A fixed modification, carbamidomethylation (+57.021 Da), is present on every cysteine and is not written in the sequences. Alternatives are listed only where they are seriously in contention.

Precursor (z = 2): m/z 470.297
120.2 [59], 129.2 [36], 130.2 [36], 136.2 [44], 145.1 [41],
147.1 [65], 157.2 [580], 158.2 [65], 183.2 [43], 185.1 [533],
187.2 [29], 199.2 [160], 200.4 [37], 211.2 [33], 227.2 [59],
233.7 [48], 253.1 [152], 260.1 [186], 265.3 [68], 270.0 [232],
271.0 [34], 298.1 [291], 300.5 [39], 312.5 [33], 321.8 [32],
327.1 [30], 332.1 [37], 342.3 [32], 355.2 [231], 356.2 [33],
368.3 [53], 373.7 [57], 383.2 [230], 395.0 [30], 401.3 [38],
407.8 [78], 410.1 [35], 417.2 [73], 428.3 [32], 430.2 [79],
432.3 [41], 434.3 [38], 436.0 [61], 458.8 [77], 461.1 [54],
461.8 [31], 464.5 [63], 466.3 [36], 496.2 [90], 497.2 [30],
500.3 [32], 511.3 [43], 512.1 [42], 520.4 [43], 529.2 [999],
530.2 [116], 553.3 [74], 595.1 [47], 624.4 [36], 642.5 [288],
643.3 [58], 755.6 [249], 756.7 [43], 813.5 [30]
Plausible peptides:
  ALLLPGDIK [99%]
Mods: none; Elemental formula: C44H78N10O12; Calculated mass: 938.5801 Da; Share of listed intensity explained: 61%; Bonds covered: 6 of 8; Order not fixed by the main ion series: A1-L2, G6-D7
What each peak is: 130.2: y1-NH3; 147.1: y1; 157.2: a2; 185.1: b2; 260.1: y2; 270.0: a3; 298.1: b3; 383.2: a4; 432.3: y4; 511.3: y5-H2O; 529.2: y5; 530.2: y5 M+1; 624.4: y6-H2O; 642.5: y6; 643.3: y6 M+1; 755.6: y7; 756.7: y7 M+1

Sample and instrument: Sample: Methylorubrum extorquens PA1. Cells lysed in 8 M urea by sonication, reduced with TCEP, alkylated with iodoacetamide, trypsin-digested, C18-desalted; nanoLC on a 50 cm EASY-Spray C18 column, Orbitrap Fusion DDA top-speed with HCD and ion-trap MS2. The sample: strain: PA1; material: bacterial cells; setting: in planta (Arabidopsis thaliana phyllosphere). Protease: trypsin. The spectra come from Orbitrap Fusion, and fragmentation was by HCD. Fragments were measured at unit resolution, so match them within 0.5 m/z.